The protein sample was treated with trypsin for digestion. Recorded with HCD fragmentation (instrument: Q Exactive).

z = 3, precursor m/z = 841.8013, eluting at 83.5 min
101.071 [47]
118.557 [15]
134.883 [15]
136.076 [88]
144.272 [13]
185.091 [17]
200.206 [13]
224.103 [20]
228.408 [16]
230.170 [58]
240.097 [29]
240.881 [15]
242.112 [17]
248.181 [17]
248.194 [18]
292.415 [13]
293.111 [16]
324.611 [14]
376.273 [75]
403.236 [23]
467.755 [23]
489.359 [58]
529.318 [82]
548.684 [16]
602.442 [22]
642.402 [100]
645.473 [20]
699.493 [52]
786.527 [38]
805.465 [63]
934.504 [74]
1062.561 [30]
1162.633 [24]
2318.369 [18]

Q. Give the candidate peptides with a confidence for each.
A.
1) (tmt)-AIDIYEQVGTTAMDSPLLK(tmt)	confident, 99%

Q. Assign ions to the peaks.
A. 642.402 -> b4, 136.076 -> imm Y, 529.318 -> b3, 376.273 -> y1, 934.504 -> b6, 805.465 -> b5, 489.359 -> y2, 230.170 -> whole tag, 699.493 -> y4, 101.071 -> imm Q, 786.527 -> y5, 1062.561 -> b7, 602.442 -> y3, 185.091 -> internal SP, 293.111 -> internal YE

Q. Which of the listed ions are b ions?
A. b3, b4, b5, b6 and b7.

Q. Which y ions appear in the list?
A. y1, y2, y3, y4 and y5.

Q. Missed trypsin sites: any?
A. Missed cleavages: none.